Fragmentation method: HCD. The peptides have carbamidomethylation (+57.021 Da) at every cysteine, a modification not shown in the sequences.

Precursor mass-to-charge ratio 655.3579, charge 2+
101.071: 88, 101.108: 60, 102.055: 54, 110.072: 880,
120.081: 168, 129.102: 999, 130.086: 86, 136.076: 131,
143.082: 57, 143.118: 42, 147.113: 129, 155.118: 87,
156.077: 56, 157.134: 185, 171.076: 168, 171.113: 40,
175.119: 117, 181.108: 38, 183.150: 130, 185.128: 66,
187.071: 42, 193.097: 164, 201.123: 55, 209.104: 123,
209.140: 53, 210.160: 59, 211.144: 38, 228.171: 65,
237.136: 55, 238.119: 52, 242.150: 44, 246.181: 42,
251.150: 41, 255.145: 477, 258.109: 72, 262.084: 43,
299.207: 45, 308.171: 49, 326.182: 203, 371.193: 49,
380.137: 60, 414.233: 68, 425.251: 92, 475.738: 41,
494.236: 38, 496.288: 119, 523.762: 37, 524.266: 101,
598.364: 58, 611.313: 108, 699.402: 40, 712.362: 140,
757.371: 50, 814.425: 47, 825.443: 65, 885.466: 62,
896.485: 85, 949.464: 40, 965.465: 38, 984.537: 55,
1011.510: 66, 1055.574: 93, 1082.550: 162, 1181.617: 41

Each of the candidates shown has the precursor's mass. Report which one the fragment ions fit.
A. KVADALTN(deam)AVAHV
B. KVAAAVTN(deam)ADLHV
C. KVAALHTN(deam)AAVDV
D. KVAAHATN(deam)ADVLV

Select A (KVADALTN(deam)AVAHV). Looking at matched b and y ions, we get 19 for A, 8 for B, 5 for C and 5 for D.

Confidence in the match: 99%
Marked peaks: {"a1": 101.108, "immonium H": 110.072, "internal VA-CO": 143.118, "internal AL-CO": 157.134, "internal VA": 171.113, "internal AH-CO": 181.108, "internal AL": 185.128, "internal AD": 187.071, "internal AH": 209.104, "b2-H2O": 210.160, "b2-NH3": 211.144, "b2": 228.171, "y2-H2O": 237.136, "internal AVA": 242.150, "y2": 255.145, "internal ADA": 258.109, "b3": 299.207, "y3-H2O": 308.171, "y3": 326.182, "internal ADAL": 371.193, "b4": 414.233, "y4": 425.251, "y5": 496.288, "y6": 611.313, "b7": 699.402, "y7": 712.362, "b8": 814.425, "y8": 825.443, "b9": 885.466, "y9": 896.485, "b10": 984.537, "y10": 1011.510, "b11": 1055.574, "y11": 1082.550, "y12": 1181.617}